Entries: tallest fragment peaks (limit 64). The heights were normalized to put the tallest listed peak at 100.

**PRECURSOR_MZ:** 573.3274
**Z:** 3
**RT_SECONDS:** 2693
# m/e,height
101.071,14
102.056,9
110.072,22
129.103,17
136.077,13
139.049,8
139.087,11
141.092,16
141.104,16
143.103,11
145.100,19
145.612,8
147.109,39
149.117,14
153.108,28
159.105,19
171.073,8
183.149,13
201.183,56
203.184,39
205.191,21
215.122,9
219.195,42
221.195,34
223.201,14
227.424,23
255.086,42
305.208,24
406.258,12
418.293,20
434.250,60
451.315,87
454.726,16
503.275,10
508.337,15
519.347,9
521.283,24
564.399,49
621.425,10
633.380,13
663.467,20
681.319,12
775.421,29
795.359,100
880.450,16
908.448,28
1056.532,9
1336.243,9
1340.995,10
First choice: [iTRAQ8plex]-ESC[Carbamidomethyl]NLFVLK[iTRAQ8plex]
Conf.: firm
Mods: an iTRAQ 8-plex tag on the N-terminus, carbamidomethylation on C3 and an iTRAQ 8-plex tag on K9
Molecular formula: C63[13C]14H128N18[15N]2O21S
Mass error: -5.3 ppm
Intensity explained: 39%
Backbone bonds with an ion: 8 of 8
Order not fixed by the main ion series: none
Annotation:
imm. E: 102.056
whole tag: 305.208
a1: 406.258
b1: 434.250
y1: 451.315
b2-H2O: 503.275
b2: 521.283
y2: 564.399
y3: 663.467
b3: 681.319
b4: 795.359
a5: 880.450
b5: 908.448

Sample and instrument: The specimen is from Capra hircus. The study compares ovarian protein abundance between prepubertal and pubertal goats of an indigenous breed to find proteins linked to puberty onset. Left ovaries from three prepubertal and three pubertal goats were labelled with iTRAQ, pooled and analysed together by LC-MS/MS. Sample details: strain: Anhui white goat; material: ovary; itraq mix: prepubertal and pubertal ovaries. For digestion, trypsin was used. Spectra were acquired on Q Exactive HF.